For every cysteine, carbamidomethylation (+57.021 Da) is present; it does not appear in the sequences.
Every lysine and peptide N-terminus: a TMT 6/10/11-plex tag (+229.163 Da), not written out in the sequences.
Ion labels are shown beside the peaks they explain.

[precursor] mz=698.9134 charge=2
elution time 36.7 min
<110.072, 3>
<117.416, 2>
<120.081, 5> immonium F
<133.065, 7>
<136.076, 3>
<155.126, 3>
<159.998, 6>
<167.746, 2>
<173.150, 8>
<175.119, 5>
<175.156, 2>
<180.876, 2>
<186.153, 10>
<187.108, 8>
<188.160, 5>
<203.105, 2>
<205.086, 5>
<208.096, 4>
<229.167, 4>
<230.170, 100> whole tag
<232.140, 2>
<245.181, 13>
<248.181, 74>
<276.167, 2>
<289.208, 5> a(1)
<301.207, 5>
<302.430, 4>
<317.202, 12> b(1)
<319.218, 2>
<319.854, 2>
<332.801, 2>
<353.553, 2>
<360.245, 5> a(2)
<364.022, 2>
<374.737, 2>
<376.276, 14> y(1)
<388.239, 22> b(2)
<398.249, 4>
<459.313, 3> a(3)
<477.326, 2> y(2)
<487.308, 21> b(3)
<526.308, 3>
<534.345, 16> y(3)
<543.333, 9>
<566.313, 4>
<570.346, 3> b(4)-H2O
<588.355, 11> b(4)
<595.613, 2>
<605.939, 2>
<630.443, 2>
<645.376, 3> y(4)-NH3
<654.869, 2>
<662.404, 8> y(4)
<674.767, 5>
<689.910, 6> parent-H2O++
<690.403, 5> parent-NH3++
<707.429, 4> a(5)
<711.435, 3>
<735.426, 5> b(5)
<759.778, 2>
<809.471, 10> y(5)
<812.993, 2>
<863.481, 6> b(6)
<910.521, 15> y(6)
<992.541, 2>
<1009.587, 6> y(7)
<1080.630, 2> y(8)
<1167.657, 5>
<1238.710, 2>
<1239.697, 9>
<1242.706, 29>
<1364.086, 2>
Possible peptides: {"SAVTFQGTK": "secure"}
Chemical formula: C57[13C]8H107N13[15N]2O18
Monoisotopic mass: 1395.8128 Da
Matched intensity: 50%
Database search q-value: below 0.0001
Protein: Inner membrane protein-like (Synpcc7942_1617, Q31MS2)
Species: Synechococcus elongatus
Observed mass: 1395.812 Da

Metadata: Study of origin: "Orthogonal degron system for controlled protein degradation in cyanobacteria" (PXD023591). Derived from Synechococcus elongatus PCC 7942 = FACHB-805. Recorded for this sample: strain: PCC 7942; method: TMT labelling, nanoLC-MS/MS Q Exactive HF-X, HCD DDA; mixed conditions: uninduced, 2 h induced, 4 h induced degron system (3 replicates each). Protein digestion was performed with trypsin.